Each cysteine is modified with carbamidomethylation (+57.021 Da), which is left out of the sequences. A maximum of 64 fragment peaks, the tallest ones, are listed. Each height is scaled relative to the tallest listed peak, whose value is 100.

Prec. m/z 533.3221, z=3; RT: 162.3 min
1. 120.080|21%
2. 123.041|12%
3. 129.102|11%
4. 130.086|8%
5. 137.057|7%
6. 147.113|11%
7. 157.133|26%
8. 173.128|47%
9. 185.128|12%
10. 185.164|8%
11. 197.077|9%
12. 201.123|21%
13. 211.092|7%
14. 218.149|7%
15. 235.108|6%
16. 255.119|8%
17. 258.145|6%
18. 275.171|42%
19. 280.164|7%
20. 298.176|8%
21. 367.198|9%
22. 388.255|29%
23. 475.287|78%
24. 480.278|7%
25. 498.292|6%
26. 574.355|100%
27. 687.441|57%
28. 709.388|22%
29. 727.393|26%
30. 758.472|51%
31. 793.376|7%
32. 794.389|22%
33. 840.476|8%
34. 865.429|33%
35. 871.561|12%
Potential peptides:
* SPLSISAALALVSLGAK 50%
* SPLSISAALAIVSLGAK 50%
The I/L forms fit the peaks equally well.
Observed mass: 1596.944 Da
Peak assignments, assuming the first:
1. 120.080|21% [?]
2. 123.041|12% [?]
3. 129.102|11% [y1-H2O]
4. 130.086|8% [y1-NH3]
5. 137.057|7% [?]
6. 147.113|11% [y1]
7. 157.133|26% [int. AL-CO]
8. 173.128|47% [?]
9. 185.128|12% [int. AL]
10. 185.164|8% [?]
11. 197.077|9% [?]
12. 201.123|21% [y2-NH3]
13. 211.092|7% [?]
14. 218.149|7% [y2]
15. 235.108|6% [?]
16. 255.119|8% [?]
17. 258.145|6% [y3-NH3]
18. 275.171|42% [y3]
19. 280.164|7% [b3-H2O]
20. 298.176|8% [b3]
21. 367.198|9% [b4-H2O]
22. 388.255|29% [y4]
23. 475.287|78% [y5]
24. 480.278|7% [b5-H2O]
25. 498.292|6% [b5]
26. 574.355|100% [y6]
27. 687.441|57% [y7]
28. 709.388|22% [b8-H2O]
29. 727.393|26% [b8]
30. 758.472|51% [y8]
31. 793.376|7% [?]
32. 794.389|22% [?]
33. 840.476|8% [b9]
34. 865.429|33% [?]
35. 871.561|12% [y9]

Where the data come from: Protease for the digest: trypsin. Mass spectrometer used: Q Exactive Plus.